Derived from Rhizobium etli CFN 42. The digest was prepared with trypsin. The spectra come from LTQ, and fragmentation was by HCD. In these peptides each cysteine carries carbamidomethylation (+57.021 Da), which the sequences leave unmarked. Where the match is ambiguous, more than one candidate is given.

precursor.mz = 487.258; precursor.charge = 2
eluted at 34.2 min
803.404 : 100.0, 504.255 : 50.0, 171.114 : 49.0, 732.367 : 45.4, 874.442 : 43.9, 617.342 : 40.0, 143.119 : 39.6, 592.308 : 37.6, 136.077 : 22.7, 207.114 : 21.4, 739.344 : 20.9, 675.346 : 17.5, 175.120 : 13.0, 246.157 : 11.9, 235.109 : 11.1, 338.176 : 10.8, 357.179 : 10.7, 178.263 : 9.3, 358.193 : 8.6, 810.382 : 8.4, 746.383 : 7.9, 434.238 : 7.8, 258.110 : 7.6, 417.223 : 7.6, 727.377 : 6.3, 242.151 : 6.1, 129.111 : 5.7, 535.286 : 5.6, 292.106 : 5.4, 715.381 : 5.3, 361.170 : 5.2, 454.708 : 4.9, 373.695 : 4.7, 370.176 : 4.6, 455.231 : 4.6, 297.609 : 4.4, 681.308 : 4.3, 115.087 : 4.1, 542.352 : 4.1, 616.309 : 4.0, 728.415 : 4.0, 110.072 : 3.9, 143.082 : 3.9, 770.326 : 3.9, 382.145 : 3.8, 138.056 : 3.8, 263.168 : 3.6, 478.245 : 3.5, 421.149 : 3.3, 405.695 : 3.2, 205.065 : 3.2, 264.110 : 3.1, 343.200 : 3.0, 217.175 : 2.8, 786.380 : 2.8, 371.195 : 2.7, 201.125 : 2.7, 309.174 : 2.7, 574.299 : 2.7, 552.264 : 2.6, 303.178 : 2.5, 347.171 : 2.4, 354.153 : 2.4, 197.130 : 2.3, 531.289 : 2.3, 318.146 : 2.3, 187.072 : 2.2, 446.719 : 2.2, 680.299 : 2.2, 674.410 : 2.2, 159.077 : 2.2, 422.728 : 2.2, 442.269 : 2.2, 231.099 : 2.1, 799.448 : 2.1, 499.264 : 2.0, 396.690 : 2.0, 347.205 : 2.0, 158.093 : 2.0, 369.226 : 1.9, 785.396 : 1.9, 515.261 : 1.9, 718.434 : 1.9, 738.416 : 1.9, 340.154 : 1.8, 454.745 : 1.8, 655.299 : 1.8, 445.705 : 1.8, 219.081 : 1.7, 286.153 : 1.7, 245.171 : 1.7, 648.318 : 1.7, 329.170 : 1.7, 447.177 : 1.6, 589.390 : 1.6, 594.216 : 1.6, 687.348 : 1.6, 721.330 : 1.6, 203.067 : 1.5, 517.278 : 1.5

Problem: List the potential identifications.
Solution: VAADISNQR (confidence 99%)

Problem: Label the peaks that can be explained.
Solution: 803.404 [y7], 504.255 [y4], 171.114 [b2], 732.367 [y6], 874.442 [y8], 617.342 [y5], 143.119 [a2], 175.120 [y1], 357.179 [b4], 258.110 [int(AAD)], 417.223 [y3], 242.151 [b3], 115.087 [int(AA-CO)], 143.082 [int(AA)], 786.380 [y7-NH3], 371.195 [int(AADI)], 201.125 [int(IS)], 309.174 [y5^2], 303.178 [y2], 187.072 [int(AD)], 159.077 [int(AD-CO)], 158.093 [y1-NH3], 785.396 [y7-H2O], 286.153 [y2-NH3]
Another precursor seems to contribute: YAM(+15.99)GTSTAR [z=2] - 235.109 [b2], 246.157 [y2], 347.205 [y3], 382.145 [b3], 434.238 [y4], 535.286 [y5], 592.308 [y6], 739.344 [y7], 810.382 [y8]